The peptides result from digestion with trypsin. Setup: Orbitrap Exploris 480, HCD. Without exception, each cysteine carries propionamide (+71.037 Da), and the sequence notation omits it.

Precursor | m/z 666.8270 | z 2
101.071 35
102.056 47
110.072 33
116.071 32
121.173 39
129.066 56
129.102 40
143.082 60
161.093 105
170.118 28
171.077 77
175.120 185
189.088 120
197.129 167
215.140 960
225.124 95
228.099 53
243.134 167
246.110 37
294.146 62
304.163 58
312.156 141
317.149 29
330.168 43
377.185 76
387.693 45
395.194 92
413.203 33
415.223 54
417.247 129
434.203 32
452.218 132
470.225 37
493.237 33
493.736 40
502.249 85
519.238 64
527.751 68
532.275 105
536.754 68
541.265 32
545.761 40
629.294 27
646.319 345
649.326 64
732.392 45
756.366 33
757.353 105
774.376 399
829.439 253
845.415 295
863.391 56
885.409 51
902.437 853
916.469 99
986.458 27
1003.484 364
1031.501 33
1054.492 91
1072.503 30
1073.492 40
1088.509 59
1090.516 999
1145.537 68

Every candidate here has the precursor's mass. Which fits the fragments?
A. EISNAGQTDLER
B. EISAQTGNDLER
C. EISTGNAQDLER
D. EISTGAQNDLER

The answer is D. The matched b and y ions number 10 for A, 11 for B, 12 for C and 15 for D.

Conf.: 99%
Explained peaks:
- 101.071: Imm-Q
- 102.056: a1
- 129.066: int. GA
- 161.093: int. ST-28
- 171.077: int. ST-18
- 175.120: y1
- 189.088: int. ST
- 215.140: a2
- 225.124: b2-18
- 228.099: int. STG-18
- 243.134: b2
- 246.110: int. STG
- 304.163: y2
- 312.156: b3-18
- 317.149: int. STGA
- 330.168: b3
- 387.693: y6(2+)
- 413.203: b4-18
- 417.247: y3
- 470.225: b5-18
- 493.237: y9-18(2+)
- 493.736: y9-17(2+)
- 502.249: y9(2+)
- 532.275: y4
- 536.754: y10-18(2+)
- 541.265: b6-18
- 545.761: y10(2+)
- 629.294: y5-17
- 646.319: y5
- 756.366: y6-18
- 757.353: y6-17
- 774.376: y6
- 845.415: y7
- 885.409: y8-17
- 902.437: y8
- 986.458: y9-17
- 1003.484: y9
- 1072.503: y10-18
- 1073.492: y10-17
- 1090.516: y10